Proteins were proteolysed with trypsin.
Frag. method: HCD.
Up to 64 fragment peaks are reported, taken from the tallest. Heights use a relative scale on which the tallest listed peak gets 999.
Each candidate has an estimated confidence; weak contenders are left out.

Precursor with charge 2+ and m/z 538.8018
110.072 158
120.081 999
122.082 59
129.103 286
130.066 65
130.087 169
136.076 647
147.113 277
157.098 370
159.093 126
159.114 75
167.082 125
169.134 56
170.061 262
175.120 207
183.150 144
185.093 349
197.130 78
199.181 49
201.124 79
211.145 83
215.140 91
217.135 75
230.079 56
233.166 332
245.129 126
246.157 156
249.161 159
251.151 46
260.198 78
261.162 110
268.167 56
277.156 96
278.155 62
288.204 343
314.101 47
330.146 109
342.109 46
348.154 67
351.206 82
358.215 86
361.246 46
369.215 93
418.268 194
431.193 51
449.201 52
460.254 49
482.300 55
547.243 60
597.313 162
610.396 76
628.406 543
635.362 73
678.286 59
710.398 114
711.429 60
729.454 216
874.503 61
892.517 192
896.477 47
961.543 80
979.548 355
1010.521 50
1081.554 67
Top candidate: PSYTPIGTLK
Certainty: near certain
Monoisotopic mass: 1075.5914 Da | Precursor neutral mass: 1075.589 Da | Residues the ladder does not order: P5-I6
Fragment matches:
mz,ion
129.103,y1-H2O
130.087,y1-NH3
136.076,imm Y
147.113,y1
157.098,a2
167.082,b2-H2O
183.150,PI-CO internal
185.093,b2
197.130,TL-H2O internal
211.145,PI internal
215.140,TL internal
260.198,y2
268.167,PIG internal
330.146,b3-H2O
348.154,b3
361.246,y3
369.215,TPIG internal
418.268,y4
431.193,b4-H2O
449.201,b4
482.300,PIGTL internal
610.396,y6-H2O
628.406,y6
729.454,y7
874.503,y8-H2O
892.517,y8
961.543,y9-H2O
979.548,y9